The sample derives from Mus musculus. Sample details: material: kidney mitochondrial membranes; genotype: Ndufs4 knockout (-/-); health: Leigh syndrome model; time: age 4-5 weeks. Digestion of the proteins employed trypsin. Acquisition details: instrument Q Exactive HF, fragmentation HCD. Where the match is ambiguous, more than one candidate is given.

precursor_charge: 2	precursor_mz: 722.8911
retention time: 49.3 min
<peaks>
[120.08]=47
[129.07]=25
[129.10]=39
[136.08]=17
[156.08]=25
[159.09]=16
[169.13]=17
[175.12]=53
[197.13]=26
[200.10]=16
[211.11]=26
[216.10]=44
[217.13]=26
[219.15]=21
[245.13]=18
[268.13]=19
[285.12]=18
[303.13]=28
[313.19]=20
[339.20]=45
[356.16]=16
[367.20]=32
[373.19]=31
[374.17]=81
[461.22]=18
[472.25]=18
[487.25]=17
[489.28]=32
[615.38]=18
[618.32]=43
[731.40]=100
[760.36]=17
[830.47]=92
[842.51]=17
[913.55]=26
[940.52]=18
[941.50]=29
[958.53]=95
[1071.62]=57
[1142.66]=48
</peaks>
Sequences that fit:
  SSQALQVLENSLR: 99%
Modified residues: none; Elemental formula: C60H105N19O22; Precursor mass error: -0.4 ppm; Matched intensity: 61%; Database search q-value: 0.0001; Source protein: Glycine N-acyltransferase-like protein Keg1 (Keg1, Q9DCY0); Protein positions: 6-18; Protein's organism: Mus musculus; Measured neutral mass: 1443.768 Da
Peak identities: y1 175.12, y4 489.28, y5 618.32, y6 731.40, y7 830.47, y8 958.53, y9 1071.62, y10 1142.66, b3 303.13, b4 374.17, b5 487.25, y4-17 472.25, y8-18 940.52, y8-17 941.50, b3-18 285.12, b4-18 356.16, QA internal 200.10, SQ internal 216.10, QAL internal 313.19